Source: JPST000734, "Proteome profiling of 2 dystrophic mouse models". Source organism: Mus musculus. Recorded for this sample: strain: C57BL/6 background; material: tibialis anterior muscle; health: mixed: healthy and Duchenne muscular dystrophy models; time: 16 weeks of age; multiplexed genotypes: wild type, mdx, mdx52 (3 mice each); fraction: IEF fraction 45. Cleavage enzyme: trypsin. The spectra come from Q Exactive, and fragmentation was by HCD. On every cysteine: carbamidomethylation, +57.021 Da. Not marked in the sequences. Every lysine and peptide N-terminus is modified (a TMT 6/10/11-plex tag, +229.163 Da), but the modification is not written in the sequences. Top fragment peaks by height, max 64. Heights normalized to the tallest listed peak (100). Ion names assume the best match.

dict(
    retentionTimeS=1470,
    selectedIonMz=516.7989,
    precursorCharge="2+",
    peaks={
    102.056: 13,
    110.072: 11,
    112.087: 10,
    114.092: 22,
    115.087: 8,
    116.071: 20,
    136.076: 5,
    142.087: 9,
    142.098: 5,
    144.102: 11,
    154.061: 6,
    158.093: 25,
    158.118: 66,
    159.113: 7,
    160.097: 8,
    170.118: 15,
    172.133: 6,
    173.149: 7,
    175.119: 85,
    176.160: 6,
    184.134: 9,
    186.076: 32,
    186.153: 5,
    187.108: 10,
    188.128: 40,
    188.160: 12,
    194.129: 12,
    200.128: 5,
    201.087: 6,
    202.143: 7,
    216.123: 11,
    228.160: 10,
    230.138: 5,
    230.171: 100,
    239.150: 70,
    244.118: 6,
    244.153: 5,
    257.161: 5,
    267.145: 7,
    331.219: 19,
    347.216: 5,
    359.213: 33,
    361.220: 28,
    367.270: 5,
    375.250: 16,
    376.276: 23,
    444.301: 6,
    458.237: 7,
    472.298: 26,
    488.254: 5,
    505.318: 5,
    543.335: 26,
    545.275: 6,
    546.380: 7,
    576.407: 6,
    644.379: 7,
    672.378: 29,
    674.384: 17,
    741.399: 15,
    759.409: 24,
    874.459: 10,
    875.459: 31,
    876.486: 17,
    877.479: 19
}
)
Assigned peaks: 175.119 y1 +R; 361.220 y3 +SV; 674.384 y6 +IAE; 359.213 b1 +E; 472.298 b2 +I; 543.335 b3 +A; 672.378 b4 +E; 759.409 b5 +S; 158.093 y1-NH3; 257.161 y2-NH3; 741.399 b5-H2O; 331.219 a1; 444.301 a2; 644.379 a4; 102.056 imm. E; 112.087 imm. R-NH3; 230.171 intact tag
Top candidate: EIAESVR
Match confidence: low
Alternative assignments: ELAESVR (low)